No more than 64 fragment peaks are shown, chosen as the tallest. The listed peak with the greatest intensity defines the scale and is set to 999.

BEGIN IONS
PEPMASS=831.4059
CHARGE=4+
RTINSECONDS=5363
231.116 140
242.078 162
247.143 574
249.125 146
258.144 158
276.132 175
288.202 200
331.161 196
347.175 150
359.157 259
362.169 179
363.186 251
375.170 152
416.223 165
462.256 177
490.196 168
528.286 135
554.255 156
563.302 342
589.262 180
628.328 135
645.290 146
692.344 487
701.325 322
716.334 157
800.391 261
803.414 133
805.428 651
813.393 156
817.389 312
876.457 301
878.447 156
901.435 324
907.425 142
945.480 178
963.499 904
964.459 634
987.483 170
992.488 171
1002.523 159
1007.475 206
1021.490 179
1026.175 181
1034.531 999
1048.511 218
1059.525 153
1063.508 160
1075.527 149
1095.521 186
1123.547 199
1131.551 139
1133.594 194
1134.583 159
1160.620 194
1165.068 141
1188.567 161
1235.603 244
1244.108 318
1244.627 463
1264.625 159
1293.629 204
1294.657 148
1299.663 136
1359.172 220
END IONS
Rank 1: VFDSGVMVIELQ(+0.98)SHKEEEMVASALETVSEK 65% / VFDSGVMVIELQSHKEEEMVASALETVSEK as its M+1 isotope 20%
Ions assigned, assuming the first: int. VM (231.116); b2 (247.143); y2-18 (258.144); int. DSGV (359.157); b3 (362.169); y3 (363.186); int. SGVM (375.170); y4 (462.256); y5 (563.302); y6 (692.344); y7 (805.428); b8-18 (817.389); y8 (876.457); y9-18 (945.480); y9 (963.499); b27(3+) (987.483); b18-17(2+) (1021.490); y28(3+) (1026.175); y10 (1034.531); b29(3+) (1059.525); b19(2+) (1095.521); y20(2+) (1123.547); y11 (1133.594); y22-18(2+) (1235.603); y22(2+) (1244.627); y12 (1264.625)

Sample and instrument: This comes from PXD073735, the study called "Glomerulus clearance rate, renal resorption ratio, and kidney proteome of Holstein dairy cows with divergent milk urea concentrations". Sample origin: Bos taurus. Conditions of this sample: strain: German Holstein; material: kidney cortex and medulla; medium: total mixed ration, 15% crude protein. The peptides come from proteins digested with trypsin. Source instrument: Q Exactive HF.